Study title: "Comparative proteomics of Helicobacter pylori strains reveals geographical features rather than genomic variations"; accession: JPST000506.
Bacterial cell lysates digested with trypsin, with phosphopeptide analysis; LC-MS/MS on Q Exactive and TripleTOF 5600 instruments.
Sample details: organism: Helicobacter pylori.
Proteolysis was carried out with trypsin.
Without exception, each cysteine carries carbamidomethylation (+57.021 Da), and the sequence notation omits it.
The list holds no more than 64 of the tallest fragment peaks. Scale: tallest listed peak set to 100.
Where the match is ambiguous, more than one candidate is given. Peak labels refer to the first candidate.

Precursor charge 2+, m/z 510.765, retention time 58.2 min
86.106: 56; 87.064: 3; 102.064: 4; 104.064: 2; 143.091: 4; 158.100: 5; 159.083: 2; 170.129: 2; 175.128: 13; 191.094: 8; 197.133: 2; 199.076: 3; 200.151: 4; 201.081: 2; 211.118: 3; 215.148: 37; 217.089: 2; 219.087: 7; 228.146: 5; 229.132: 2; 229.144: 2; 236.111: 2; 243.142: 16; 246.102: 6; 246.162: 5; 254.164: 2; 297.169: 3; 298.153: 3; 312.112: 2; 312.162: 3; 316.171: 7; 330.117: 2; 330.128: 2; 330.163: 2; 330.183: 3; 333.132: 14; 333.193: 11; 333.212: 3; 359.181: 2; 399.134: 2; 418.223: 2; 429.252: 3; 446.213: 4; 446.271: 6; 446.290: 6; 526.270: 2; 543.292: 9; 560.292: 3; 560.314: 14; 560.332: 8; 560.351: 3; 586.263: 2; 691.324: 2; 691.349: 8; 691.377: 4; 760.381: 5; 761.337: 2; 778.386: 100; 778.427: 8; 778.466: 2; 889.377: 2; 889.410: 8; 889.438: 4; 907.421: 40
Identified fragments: [(333.193, "y3 +SAR"), (446.271, "y4 +L"), (560.314, "y5 +N"), (691.349, "y6 +M"), (778.386, "y7 +S"), (907.421, "y8 +E"), (330.163, "b3 +IES"), (228.146, "y2-H2O"), (229.132, "y2-NH3"), (429.252, "y4-NH3"), (543.292, "y5-NH3"), (760.381, "y7-H2O"), (889.410, "y8-H2O")]
Assignment: IESMNLSAR, 99%
Monoisotopic mass: 1019.5070 Da
Intensity explained: 42%
Source protein: DNA-directed RNA polymerase subunit alpha (rpoA, P56001)
Position in protein: 261-269
Species: Helicobacter pylori